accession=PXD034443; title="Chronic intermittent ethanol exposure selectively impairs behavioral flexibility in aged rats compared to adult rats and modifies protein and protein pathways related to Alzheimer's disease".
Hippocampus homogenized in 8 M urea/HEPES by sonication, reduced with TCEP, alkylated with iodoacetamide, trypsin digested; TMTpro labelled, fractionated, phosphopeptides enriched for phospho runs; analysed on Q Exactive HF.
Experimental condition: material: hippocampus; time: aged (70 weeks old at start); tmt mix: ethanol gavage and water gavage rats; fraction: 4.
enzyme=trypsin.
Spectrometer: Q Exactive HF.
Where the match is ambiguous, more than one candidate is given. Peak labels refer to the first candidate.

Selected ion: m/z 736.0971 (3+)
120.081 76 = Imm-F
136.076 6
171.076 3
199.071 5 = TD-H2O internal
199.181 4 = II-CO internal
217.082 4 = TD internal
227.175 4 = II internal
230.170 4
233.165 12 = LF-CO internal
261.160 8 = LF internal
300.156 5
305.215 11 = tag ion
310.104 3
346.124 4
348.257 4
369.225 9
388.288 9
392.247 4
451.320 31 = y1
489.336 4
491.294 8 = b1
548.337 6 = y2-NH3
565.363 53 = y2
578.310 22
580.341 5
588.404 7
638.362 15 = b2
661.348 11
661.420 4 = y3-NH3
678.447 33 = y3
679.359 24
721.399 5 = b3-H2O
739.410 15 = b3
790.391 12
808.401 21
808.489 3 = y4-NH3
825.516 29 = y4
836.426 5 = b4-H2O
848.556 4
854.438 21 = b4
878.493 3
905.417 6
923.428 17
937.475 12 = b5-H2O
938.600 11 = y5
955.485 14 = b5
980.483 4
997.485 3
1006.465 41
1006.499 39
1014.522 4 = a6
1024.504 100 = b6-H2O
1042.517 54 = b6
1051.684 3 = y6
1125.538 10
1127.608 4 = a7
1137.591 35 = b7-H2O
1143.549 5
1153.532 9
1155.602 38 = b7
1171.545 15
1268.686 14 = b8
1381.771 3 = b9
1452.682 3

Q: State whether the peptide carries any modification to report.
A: Modified: yes (a TMTpro tag on the N-terminus and a TMTpro tag on K13).

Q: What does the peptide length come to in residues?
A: Its length is 13 residues.

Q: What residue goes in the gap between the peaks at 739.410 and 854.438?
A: Subtraction gives 115.028, which matches the residue mass of aspartate (D) (115.027).

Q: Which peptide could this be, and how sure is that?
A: [TMTpro]-WFTDTSIILFLNK[TMTpro], probability 0.99

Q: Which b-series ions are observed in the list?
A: b1, b2, b3, b4, b5, b6, b7, b8 and b9.